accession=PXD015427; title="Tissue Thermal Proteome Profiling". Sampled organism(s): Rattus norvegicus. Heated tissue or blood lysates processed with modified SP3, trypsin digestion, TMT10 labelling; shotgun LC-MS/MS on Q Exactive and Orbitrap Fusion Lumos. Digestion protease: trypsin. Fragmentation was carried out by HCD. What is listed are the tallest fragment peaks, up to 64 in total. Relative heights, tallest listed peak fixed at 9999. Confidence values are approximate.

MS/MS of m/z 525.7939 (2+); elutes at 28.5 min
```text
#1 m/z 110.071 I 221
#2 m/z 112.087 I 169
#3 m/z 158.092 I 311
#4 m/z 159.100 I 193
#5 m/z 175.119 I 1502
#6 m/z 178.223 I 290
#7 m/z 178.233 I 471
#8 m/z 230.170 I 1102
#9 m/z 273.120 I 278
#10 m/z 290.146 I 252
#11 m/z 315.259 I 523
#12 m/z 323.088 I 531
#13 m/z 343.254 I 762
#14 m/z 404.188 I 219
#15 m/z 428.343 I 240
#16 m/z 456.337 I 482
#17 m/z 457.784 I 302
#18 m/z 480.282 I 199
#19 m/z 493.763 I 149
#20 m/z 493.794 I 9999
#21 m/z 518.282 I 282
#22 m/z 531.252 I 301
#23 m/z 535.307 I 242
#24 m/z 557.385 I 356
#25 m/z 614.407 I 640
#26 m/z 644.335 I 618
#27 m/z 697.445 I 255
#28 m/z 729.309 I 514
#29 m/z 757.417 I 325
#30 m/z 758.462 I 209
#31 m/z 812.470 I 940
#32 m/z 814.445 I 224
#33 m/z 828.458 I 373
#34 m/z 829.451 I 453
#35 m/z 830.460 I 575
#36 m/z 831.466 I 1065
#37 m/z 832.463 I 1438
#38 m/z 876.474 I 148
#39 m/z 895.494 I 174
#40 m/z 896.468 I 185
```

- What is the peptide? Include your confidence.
  [+229.1629]-LITGM[+15.9949]DR, secure, 99%

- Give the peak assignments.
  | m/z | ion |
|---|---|
| 112.09 | imm R-NH3 |
| 158.09 | y1-NH3+ |
| 175.12 | y1+ |
| 230.17 | intact tag |
| 273.12 | y2-NH3+ |
| 290.15 | y2+ |
| 315.26 | a1+ |
| 343.25 | b1+ |
| 428.34 | a2+ |
| 456.34 | b2+ |
| 493.79 | precursor-CH4SO++ |
| 531.25 | y5-CH4SO+ |
| 557.39 | b3+ |
| 614.41 | b4+ |
| 644.34 | y6-CH4SO+ |
| 697.45 | b5-CH4SO+ |
| 812.47 | b6-CH4SO+ |
| 876.47 | b6+ |

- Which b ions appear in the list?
  b1, b2, b3, b4 and b6.

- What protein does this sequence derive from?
  peptidylprolyl isomerase (Fkbp10, Q5U2V1), residues 103 to 109 (shared; other genes: 1).

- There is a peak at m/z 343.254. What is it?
  m/z 343.254, ion b1+, the first residue (L), charge 1+.

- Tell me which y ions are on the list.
  y1 and y2.